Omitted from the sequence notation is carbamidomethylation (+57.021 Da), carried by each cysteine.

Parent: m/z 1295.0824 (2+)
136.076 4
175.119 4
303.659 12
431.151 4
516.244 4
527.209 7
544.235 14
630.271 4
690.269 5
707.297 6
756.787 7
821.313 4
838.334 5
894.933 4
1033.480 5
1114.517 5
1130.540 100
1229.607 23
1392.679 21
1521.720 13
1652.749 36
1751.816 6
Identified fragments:
175.12,y1
1033.48,y9
1130.54,y10
1229.61,y11
1392.68,y12
1521.72,y13
1652.75,y14
1751.82,y15
431.15,b4
544.24,b5
707.30,b6
838.33,b7
527.21,b5-NH3
690.27,b6-NH3
821.31,b7-NH3
136.08,imm Y
Possible sequences:
* DNSNLYMVMEYVPGGEMFSHLR (99%)
Formula: C113H169N29O35S3 | Bonds covered: 11 of 21 | Neutral mass: 2588.150 Da | Order not shown by the fragments: D1-N4, G14-L21

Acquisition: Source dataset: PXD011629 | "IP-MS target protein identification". The sample: material: SDS-PAGE gel band of immunoprecipitate; treatment: immunoprecipitation with monoclonal antibody; extract: antibody pull-down, in-gel digest. Proteins were digested with trypsin. Dissociation method: HCD.